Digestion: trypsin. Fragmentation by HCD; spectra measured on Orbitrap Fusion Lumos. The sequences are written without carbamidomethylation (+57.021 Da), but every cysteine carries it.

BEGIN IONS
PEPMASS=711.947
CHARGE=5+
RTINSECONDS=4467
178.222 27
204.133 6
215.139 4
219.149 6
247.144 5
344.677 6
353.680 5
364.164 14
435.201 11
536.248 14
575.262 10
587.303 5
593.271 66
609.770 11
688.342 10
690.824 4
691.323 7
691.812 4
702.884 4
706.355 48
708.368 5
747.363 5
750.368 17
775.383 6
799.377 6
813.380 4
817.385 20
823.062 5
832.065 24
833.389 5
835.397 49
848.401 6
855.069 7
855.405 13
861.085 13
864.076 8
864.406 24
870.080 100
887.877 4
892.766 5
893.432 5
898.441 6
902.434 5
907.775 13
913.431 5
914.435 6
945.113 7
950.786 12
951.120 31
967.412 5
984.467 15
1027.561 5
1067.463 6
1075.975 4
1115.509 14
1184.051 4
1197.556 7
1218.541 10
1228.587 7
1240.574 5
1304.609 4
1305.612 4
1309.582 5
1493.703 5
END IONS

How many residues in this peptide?
31 residues.

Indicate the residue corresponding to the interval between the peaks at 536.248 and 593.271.
The gap comes to 57.023. The residue that fits is glycine (G), residue mass 57.021.

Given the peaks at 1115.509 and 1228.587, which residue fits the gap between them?
For a gap of 113.078, the match is leucine or isoleucine (L/I), with residue mass 113.084.

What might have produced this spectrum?
KSEIEYYAMLAK[GG]TGVHHYSGNNIELGTACGK
ID confidence: 99%

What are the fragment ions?
204.133 (y2+); 344.677 (y7-H2O++); 353.680 (y7++); 364.164 (y3+); 435.201 (y4+); 536.248 (y5+); 575.262 (y6-H2O+); 587.303 (b5+); 593.271 (y6+); 688.342 (y7-H2O+); 706.355 (y7+); 750.368 (b6+); 817.385 (y8-H2O+); 832.065 (b21+++); 835.397 (y8+); 870.080 (b22+++); 907.775 (b23+++); 913.431 (b7+); 950.786 (b24+++); 951.120 (b24+++ 13C); 984.467 (b8+); 1115.509 (b9+); 1228.587 (b10+); 1304.609 (b22++)

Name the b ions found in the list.
b5, b6, b7, b8, b9, b10, b21, b22, b23 and b24.

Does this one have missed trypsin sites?
Cleavage was missed after K1, for a total of 1.